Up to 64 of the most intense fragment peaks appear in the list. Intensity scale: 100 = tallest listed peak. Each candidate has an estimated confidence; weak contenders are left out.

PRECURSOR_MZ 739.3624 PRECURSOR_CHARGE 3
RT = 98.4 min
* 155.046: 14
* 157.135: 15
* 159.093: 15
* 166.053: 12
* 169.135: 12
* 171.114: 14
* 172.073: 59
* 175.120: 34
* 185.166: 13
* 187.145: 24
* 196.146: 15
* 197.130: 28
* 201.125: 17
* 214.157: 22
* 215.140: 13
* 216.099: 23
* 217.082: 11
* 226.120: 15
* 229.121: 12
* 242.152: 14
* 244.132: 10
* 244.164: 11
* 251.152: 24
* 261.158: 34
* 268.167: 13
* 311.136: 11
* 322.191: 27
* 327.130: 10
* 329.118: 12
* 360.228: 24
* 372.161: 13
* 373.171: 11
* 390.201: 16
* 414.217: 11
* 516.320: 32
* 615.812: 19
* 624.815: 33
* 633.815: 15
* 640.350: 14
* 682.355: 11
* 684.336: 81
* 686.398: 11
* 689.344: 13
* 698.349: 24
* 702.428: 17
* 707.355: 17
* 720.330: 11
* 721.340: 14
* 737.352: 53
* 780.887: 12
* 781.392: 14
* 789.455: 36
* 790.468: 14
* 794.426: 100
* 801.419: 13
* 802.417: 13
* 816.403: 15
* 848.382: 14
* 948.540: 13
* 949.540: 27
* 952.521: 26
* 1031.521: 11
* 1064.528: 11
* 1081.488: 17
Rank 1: GNVGFMDTLSNQYSSVGVVNK (prob. 90%)
Mods: none
Precursor error: +3.4 ppm
Explained intensity: 20%
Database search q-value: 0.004
Measured neutral mass: 2215.065 Da
Fragment assignments:
| m/z | ion |
|---|---|
| 261.158 | y2 |
| 360.228 | y3 |
| 516.320 | y5 |
| 702.428 | y7 |
| 789.455 | y8 |
| 952.521 | y9 |
| 172.073 | b2 |
| 244.132 | y2-NH3 |
| 155.046 | b2-NH3 |
| 311.136 | b4-NH3 |

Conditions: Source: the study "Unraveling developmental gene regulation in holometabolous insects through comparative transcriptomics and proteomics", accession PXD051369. Sample source (organism): Bombyx mori. Recorded for this sample: material: whole animal; time: egg, freshly laid (white); stage: egg. Protease: trypsin. The instrument was Orbitrap Exploris 480, and the fragmentation method was HCD.